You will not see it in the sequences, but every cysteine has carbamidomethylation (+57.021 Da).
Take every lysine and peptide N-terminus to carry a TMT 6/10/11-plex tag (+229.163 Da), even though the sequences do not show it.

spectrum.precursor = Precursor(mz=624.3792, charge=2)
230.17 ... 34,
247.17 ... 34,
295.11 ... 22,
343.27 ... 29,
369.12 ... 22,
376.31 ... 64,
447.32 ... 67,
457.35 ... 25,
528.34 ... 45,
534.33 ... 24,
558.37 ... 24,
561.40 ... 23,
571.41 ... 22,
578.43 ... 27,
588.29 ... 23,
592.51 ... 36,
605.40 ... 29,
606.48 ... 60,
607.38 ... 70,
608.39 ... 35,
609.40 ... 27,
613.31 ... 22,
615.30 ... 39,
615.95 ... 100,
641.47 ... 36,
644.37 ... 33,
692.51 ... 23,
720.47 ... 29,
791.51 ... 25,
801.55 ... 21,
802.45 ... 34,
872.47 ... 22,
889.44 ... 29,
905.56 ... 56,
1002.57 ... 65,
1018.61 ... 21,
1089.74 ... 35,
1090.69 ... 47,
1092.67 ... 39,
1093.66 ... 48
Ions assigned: 376.31: y1 +K | 447.32: y2 +A | 607.38: y3 +C | 720.47: y4 +I | 791.51: y5 +A | 905.56: y6 +N | 343.27: b1 +L | 457.35: b2 +N | 528.34: b3 +A | 641.47: b4 +I | 801.55: b5 +C | 872.47: b6 +A | 615.30: parent-H2O(2+) | 608.39: y3+i
Rank 1: LNAICAK - very strong, 99%
Mods: only the fixed ones | Chemical formula: C49[13C]8H100N12[15N]2O14S | Theoretical neutral mass: 1246.7473 Da | Precursor error: -2.8 ppm | Bonds covered: 6 of 6 | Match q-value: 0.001 | Protein match: Zinc finger protein castor homolog 1 (Casz1, Q9CWL2) | Position in protein: 31-37 | Neutral mass: 1246.744 Da | Order not shown by the fragments: none

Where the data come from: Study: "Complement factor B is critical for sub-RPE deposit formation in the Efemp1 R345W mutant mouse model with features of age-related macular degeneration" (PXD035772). The sample comes from Mus musculus. Enzyme: trypsin. These are CID spectra acquired on Orbitrap Fusion Lumos. MS2 resolution: low (0.5 m/z tolerance).